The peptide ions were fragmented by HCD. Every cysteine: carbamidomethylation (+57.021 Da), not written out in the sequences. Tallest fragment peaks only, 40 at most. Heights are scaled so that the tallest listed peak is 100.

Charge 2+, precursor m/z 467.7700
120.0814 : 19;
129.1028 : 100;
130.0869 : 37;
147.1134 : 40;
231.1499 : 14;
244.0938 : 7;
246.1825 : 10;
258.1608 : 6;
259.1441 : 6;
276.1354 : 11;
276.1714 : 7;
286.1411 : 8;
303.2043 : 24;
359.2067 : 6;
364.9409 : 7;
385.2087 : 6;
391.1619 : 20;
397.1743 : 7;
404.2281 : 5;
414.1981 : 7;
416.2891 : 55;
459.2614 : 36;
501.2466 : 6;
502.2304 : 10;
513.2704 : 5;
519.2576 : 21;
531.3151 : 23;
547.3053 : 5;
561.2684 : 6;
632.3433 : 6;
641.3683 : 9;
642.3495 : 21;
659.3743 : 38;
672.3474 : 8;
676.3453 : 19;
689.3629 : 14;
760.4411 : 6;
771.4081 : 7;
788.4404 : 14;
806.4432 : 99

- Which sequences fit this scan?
  KFQDLGVK
Match confidence: good

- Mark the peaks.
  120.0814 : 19 imm F;
129.1028 : 100 y1-H2O;
130.0869 : 37 y1-NH3;
147.1134 : 40 y1;
231.1499 : 14 ?;
244.0938 : 7 internal QD;
246.1825 : 10 y2;
258.1608 : 6 b2-H2O;
259.1441 : 6 b2-NH3;
276.1354 : 11 internal FQ;
276.1714 : 7 b2;
286.1411 : 8 internal DLG;
303.2043 : 24 y3;
359.2067 : 6 ?;
364.9409 : 7 ?;
385.2087 : 6 internal DLGV;
391.1619 : 20 internal FQD;
397.1743 : 7 ?;
404.2281 : 5 b3;
414.1981 : 7 internal QDLG;
416.2891 : 55 y4;
459.2614 : 36 p-NH3++;
501.2466 : 6 b4-H2O;
502.2304 : 10 b4-NH3;
513.2704 : 5 ?;
519.2576 : 21 b4;
531.3151 : 23 y5;
547.3053 : 5 ?;
561.2684 : 6 ?;
632.3433 : 6 b5;
641.3683 : 9 y6-H2O;
642.3495 : 21 y6-NH3;
659.3743 : 38 y6;
672.3474 : 8 ?;
676.3453 : 19 ?;
689.3629 : 14 b6;
760.4411 : 6 a7;
771.4081 : 7 b7-NH3;
788.4404 : 14 b7;
806.4432 : 99 y7